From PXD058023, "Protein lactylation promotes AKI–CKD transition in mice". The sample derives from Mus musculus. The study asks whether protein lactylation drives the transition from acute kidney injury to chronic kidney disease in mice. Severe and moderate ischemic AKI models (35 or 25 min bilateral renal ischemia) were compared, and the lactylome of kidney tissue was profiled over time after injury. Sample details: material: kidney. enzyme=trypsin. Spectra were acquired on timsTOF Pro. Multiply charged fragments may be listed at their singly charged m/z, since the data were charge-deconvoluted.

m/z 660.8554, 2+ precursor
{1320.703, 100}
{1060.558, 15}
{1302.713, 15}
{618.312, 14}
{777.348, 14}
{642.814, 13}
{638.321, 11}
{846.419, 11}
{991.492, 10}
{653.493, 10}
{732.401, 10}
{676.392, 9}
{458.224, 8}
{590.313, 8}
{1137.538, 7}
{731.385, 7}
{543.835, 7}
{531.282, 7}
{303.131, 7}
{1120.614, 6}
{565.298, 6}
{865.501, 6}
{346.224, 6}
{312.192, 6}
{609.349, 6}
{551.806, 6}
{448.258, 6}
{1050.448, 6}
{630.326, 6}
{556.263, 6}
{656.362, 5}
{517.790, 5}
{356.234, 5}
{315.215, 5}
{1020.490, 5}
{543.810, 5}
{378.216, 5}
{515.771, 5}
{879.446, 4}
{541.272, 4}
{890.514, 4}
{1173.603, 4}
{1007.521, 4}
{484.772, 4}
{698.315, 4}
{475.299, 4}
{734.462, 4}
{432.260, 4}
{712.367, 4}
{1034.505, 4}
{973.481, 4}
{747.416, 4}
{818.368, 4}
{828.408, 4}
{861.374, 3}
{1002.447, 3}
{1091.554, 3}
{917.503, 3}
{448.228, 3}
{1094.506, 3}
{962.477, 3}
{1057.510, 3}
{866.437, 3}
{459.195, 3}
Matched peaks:
618.31	y6
731.39	y7
846.42	y8
1060.56	y9
475.30	b3
590.31	b4
828.41	y8-H2O
1320.70	precursor
Peptide matches:
1. IFK[hydroxyisobutyryl]DLGTPSEK [40%]